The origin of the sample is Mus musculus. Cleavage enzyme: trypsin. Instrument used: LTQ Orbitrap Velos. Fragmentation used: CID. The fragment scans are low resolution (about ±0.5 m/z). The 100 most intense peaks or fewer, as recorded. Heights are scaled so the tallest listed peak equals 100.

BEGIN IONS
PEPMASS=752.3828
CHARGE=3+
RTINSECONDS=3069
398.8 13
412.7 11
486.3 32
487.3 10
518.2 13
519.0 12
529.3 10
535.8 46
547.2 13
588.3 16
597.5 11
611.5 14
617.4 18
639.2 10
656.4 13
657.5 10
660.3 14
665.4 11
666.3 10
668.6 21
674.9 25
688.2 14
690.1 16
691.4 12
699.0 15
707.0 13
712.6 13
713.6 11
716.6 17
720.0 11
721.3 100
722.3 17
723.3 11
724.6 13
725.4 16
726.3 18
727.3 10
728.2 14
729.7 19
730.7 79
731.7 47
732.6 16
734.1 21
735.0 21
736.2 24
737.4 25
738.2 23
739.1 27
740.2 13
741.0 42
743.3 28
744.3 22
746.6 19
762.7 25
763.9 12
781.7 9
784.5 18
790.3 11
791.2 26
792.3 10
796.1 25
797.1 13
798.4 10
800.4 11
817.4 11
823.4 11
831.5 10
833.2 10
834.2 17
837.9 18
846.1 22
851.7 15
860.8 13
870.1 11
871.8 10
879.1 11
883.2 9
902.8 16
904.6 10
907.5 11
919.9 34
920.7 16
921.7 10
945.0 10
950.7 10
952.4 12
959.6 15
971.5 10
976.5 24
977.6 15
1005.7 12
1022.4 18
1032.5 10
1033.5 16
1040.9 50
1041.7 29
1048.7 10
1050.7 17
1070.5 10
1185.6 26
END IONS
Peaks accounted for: 665.4: y(5)+ | 907.5: y(7)+ | 1022.4: y(8)+ | 1185.6: y(9)+ | 716.6: y(11)++ | 971.5: b(7)+ | 486.3: b(7)++ | 1070.5: b(8)+ | 535.8: b(8)++ | 617.4: b(9)++ | 674.9: b(10)++ | 796.1: b(12)++ | 919.9: b(14)++ | 976.5: b(15)++ | 1040.9: b(16)++
Top candidate: (tmt)-MHGGVLFVYDNQTM(ox)LER, 99%
Modifications: a TMT 6/10/11-plex tag on the N-terminus and oxidation on M14 | Elemental formula: C96[13C]4H156N25[15N]O29S2 | Theoretical neutral mass: 2254.1077 Da | Mass error: +8.3 ppm | Explained intensity: 20% | Bonds covered: 9 of 16